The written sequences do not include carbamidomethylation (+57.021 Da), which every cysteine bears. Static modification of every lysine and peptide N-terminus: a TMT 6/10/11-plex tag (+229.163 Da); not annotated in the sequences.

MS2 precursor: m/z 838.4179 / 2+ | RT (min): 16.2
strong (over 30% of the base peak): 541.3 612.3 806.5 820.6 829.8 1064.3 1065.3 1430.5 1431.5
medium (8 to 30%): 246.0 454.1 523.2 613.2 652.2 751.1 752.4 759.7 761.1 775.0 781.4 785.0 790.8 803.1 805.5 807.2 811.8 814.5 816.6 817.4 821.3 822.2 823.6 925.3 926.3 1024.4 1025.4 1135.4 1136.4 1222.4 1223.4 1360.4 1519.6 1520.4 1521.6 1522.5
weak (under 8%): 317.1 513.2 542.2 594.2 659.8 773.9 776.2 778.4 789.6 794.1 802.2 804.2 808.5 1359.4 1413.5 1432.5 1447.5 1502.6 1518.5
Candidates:
#1 SHSAPSEVGFSDAR (99%)
PTMs: only the fixed ones
Monoisotopic mass: 1674.8165 Da
Mass error: +2.9 ppm
Matched intensity: 40%
Backbone bonds with an ion: 7 of 13
Neutral mass: 1674.821 Da
Ions assigned:
829.8: prec-H2O²⁺
1430.5: b12
612.3: b4
1064.3: y10
541.3: b3
751.1: y7
246.0: y2
925.3: b7
1024.4: b8
1222.4: y12
454.1: b2
926.3: b7 13C
613.2: b4 13C
1135.4: y11
652.2: y6
523.2: b3-H2O
1025.4: b8 13C
594.2: b4-H2O
1413.5: b12-NH3
317.1: b1
542.2: b3 13C
1359.4: y13
778.4: b6-H2O
513.2: a3

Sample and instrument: Source organism: Homo sapiens. Sample details: material: cultured cells (cell lysate); medium: RPMI with 10% FBS. The protease used was trypsin. How were the spectra acquired? On Orbitrap Fusion Lumos, using CID. Fragments were measured at unit resolution, so match them within 0.5 m/z.